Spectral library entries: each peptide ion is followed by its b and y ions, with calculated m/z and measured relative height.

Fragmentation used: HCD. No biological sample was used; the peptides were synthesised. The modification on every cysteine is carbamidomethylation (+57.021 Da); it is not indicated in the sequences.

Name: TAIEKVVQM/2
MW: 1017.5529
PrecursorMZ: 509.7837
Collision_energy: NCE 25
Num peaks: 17
150.0583 317 y1+
173.0921 729 b2+
278.1169 206 y2+
286.1761 111 b3+
371.2289 32 b7++
377.1853 32 y3+
415.2187 159 b4+
423.7413 412 y7++
435.2582 111 b8++
459.2599 32 y8++
604.3487 190 y5+
642.3821 159 b6+
733.3913 602 y6+
741.4505 349 b7+
846.4753 999 y7+
869.5091 190 b8+
917.5125 111 y8+

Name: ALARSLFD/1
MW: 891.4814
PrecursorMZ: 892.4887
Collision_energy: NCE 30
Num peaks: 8
185.1284 190 b2+
256.1656 90 b3+
281.1132 120 y2+
412.2667 559 b4+
499.2987 160 b5+
612.3828 190 b6+
708.3675 90 y6+
759.4512 999 b7+

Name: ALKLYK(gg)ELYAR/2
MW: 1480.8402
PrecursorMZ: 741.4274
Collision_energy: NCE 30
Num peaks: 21
175.1190 120 y1+
185.1284 70 b2+
246.1561 100 y2+
313.2234 100 b3+
409.2194 140 y3+
426.3075 350 b4+
522.3035 110 y4+
528.7773 30 y7++
585.3193 50 y8++
589.3708 80 b5+
649.3668 889 y9++
651.3461 190 y5+
705.9088 130 y10++
831.5087 50 b6+
893.4839 390 y6+
960.5513 50 b7+
1056.5472 999 y7+
1073.6354 70 b8+
1169.6313 839 y8+
1236.6987 30 b9+
1297.7263 150 y9+

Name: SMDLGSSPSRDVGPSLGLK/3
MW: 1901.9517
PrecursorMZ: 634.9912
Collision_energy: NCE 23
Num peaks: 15
219.0798 150 b2+
334.1067 290 b3+
447.1908 70 b4+
504.2122 30 b5+
591.2443 10 b6+
613.3486 80 y12++
614.3872 10 y6+
616.7824 10 b12++
656.8646 100 y13++
671.4086 40 y7+
700.3806 150 y14++
728.8914 849 y15++
785.4334 300 y16++
842.9468 999 y17++
908.4671 10 y18++

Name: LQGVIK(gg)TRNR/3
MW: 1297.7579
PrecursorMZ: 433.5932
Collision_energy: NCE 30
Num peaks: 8
175.1190 20 y1+
242.1499 60 b2+
299.1714 10 b3+
394.7279 30 y5++
451.2700 70 y6++
500.8042 50 y7++
529.3149 999 y8++
593.3442 300 y9++

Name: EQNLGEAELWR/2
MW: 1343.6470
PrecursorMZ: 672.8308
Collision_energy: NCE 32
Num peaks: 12
175.1190 100 y1+
258.1085 150 b2+
361.1983 120 y2+
372.1514 110 b3+
474.2823 130 y3+
485.2354 10 b4+
603.3250 110 y4+
674.3621 340 y5+
803.4046 170 y6+
860.4261 999 y7+
973.5101 190 y8+
1087.5531 330 y9+

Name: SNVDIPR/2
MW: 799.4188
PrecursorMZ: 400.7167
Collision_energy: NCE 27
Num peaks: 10
175.1190 120 y1+
202.0822 919 b2+
272.1717 500 y2+
300.1792 30 y5++
301.1506 50 b3+
385.2558 859 y3+
416.1776 30 b4+
500.2827 999 y4+
599.3511 659 y5+
713.3940 30 y6+

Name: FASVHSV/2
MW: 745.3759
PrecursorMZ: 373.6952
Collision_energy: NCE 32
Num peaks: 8
118.0863 58 y1+
205.1183 105 y2+
219.1128 174 b2+
271.6397 12 b5++
342.1772 999 y3+
441.2456 81 y4+
528.2776 325 y5+
599.3148 325 y6+